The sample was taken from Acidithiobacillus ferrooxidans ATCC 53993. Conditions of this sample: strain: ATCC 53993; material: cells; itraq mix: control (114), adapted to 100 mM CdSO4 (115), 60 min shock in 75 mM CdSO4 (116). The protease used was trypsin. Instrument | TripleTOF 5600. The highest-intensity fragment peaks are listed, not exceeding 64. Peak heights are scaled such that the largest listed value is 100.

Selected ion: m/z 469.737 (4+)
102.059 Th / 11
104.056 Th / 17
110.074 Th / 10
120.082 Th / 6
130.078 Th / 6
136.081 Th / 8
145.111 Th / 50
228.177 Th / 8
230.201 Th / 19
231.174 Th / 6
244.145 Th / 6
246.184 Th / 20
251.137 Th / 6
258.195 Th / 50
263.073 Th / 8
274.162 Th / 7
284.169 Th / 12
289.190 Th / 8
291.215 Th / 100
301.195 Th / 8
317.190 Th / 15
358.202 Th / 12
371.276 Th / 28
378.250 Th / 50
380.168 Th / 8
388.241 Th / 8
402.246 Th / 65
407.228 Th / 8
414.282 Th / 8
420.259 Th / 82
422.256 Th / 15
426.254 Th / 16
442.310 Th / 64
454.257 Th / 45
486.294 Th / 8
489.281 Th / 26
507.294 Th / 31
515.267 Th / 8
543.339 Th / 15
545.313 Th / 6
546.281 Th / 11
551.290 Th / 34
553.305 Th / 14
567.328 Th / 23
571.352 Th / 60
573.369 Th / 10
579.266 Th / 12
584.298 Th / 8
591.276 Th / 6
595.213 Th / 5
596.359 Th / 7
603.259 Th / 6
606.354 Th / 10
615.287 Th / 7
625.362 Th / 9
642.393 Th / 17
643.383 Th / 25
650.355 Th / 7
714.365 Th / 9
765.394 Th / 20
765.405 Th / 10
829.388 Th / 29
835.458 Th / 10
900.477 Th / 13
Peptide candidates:
* [+144.1021]-TAHLM[+15.9949]DVGGDLVESK[+144.1021] | 90%
Formula: C74[13C]6H134N20[15N]2O27S
Calculated monoisotopic mass: 1874.9651 Da
Protein: YtxH domain-containing protein (DN052_06405, A0A2W1K899)
Residues: 66-80
Stretches of unproven order: T1-A2, V7-D10
Interpreted peaks: 110.074 Imm-H, 284.169 b4^2+, 291.215 y1, 317.190 b2, 378.250 y2, 426.254 a3, 454.257 b3, 489.281 y3-18, 507.294 y3, 567.328 b4, 579.266 b10^2+, 606.354 y4, 714.365 b5, 765.394 b6-64, 829.388 b6